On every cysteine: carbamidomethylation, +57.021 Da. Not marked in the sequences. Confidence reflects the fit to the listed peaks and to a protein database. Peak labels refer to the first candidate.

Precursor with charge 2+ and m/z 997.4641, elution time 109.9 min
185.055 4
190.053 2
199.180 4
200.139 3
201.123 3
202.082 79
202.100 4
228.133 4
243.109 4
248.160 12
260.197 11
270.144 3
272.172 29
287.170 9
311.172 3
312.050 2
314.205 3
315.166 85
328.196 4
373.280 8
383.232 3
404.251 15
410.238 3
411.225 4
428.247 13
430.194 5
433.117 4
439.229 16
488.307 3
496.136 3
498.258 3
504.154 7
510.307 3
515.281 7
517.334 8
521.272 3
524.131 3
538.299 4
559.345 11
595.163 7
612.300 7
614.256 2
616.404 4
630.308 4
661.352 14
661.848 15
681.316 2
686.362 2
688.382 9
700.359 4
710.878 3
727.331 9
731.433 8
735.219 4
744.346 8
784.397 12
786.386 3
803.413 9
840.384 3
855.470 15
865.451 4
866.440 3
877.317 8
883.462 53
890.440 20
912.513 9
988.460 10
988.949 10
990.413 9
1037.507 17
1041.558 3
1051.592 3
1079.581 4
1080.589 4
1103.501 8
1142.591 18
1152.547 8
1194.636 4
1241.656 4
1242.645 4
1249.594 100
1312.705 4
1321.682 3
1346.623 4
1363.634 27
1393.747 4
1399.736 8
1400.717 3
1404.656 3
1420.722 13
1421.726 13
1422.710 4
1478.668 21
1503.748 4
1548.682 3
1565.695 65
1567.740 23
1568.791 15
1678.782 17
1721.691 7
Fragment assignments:
y11 1249.594
b3 315.166
b2 202.082
y14 1565.695
y12 1363.634
y13 1478.668
y8 890.440
y15 1678.782
y9 1037.507
b4 428.247
y2 260.197
y5 559.345
precursor-NH3 2+ 988.460
b7-NH3 727.331
a3 287.170
y7 803.413
y6 688.382
y10 1152.547
y3 373.280
b7 744.346
b10 1103.501
b6-H2O 612.300
b5 515.281
LSDN internal 430.194
NI internal 228.133
b4-NH3 411.225
b6 630.308
b2-NH3 185.055
NI-CO internal 200.139
y4 488.307
LS internal 201.123
b4-H2O 410.238
b5-NH3 498.258
y7-NH3 786.386
ILS internal 314.205
Plausible peptides:
1. SNILSDNPDFSDEADIIK selected as M+1, probability 90%
Calculated mass: 1991.9324 Da
Bonds covered: 15 of 17
Protein match: WD repeat and HMG-box DNA-binding protein 1 (WDHD1, O75717)
Residues: 1031-1048
Order not shown by the fragments: S1-N2, I17-K18

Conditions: The sample was sourced from Homo sapiens. The sample: material: cell lysate tryptic digest; method: 1D RP UHPLC-MS/MS, 180 min gradient. The sample was digested using trypsin. The fragmentation method was HCD.